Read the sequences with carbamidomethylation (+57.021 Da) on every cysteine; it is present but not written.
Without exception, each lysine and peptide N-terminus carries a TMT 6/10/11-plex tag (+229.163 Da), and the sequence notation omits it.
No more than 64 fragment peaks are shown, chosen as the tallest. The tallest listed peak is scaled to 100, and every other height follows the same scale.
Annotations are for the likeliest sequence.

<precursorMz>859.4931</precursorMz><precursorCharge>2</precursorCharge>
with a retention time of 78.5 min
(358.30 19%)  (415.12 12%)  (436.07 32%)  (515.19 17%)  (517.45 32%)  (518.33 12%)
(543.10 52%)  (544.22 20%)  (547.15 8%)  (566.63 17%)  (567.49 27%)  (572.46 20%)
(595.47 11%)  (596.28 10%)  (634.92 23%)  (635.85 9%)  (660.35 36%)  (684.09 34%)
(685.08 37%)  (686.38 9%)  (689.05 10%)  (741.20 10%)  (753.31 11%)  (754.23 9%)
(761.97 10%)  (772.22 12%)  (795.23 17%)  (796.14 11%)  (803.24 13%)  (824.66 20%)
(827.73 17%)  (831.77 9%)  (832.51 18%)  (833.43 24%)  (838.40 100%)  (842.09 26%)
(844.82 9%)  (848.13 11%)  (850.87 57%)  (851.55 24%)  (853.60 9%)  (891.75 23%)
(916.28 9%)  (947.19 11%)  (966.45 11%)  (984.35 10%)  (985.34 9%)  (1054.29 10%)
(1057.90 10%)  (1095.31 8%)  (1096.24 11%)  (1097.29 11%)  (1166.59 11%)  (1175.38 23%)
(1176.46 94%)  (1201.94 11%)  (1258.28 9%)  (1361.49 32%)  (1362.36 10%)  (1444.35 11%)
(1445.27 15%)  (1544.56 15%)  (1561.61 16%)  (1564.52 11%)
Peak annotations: y10 at 1175.38; b1 at 358.30; b2 at 415.12; b3 at 543.10; b5 at 753.31; b6 at 916.28; a3 at 515.19; b3 isotope at 544.22
Candidate peptides:
1) QGQPIYNISSLLR | 90%
Mods: only the fixed ones
Molecular formula: C74[13C]4H129N20[15N]O22
Intensity explained: 13%
Cleavages seen: 5 of 12
Protein match: Syntaphilin (Snph, Q80U23)
Observed mass: 1716.972 Da
Order not fixed by the main ion series: P4-I5, N7-R13

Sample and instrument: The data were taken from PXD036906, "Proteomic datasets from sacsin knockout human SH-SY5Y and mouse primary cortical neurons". Sample organism: Mus musculus. The proteins had been digested by trypsin. Precursors were fragmented using CID. Fragments were measured at unit resolution, so match them within 0.5 m/z.